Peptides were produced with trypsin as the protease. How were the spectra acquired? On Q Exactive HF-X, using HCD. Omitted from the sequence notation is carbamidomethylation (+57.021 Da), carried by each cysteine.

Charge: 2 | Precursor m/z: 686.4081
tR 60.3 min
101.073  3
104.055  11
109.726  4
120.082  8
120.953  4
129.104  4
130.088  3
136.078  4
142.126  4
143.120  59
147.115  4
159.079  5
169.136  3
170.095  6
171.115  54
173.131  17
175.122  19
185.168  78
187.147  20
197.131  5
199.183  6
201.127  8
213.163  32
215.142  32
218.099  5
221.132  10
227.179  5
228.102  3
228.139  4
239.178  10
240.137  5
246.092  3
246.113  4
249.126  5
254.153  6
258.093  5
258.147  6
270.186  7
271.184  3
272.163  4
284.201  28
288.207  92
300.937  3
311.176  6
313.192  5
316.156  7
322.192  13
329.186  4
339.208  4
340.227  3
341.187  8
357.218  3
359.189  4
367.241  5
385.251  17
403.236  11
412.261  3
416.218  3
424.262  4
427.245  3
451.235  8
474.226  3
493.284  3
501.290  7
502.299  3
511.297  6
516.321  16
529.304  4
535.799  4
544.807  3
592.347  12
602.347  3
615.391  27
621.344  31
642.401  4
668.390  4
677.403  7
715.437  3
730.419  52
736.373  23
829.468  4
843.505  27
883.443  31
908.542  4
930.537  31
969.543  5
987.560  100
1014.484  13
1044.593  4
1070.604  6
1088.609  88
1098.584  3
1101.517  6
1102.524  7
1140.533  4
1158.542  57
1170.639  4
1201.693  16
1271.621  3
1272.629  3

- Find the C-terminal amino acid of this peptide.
  Arginine (R).

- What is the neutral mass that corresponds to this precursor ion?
  The m/z less the proton mass (1.00728), all multiplied by 2, is 1370.802 Da.

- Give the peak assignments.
  175.122 y(1), 288.207 y(2), 403.236 y(3), 516.321 y(4), 615.391 y(5), 730.419 y(6), 843.505 y(7), 930.537 y(8), 987.560 y(9), 1088.609 y(10), 544.807 y(10)^2+, 1201.693 y(11), 171.115 b(2), 284.201 b(3), 385.251 b(4), 529.304 b(6), 969.543 y(9)-H2O, 1070.604 y(10)-H2O, 535.799 y(10)-H2O^2+, 592.347 y(11)-H2O^2+, 367.241 b(4)-H2O, 424.262 b(5)-H2O, 511.297 b(6)-H2O, 143.120 a(2), 677.403 precursor-H2O^2+, 159.079 int. TG, 173.131 int. SI-CO, 187.147 int. LT-CO, 197.131 int. LT-H2O, 199.183 int. IL-CO, 201.127 int. SI, 215.142 int. LT, 227.179 int. IL, 228.102 int. TGS-H2O, 240.137 int. GSI-H2O, 246.113 int. TGS, 254.153 int. LTG-H2O, 258.147 int. GSI, 272.163 int. LTG, 316.156 int. SID

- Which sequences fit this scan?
  GILTGSIDVLDIR
Reliability: 99%
Apparently also in the isolation window: VLGSMFDGIEFR (2+), giving 213.163 b(2), 270.186 b(3), 322.192 y(2), 357.218 b(4), 451.235 y(3), 621.344 y(5), 736.373 y(6), 883.443 y(7), 1014.484 y(8), 1101.517 y(9), 1158.542 y(10), 1271.621 y(11)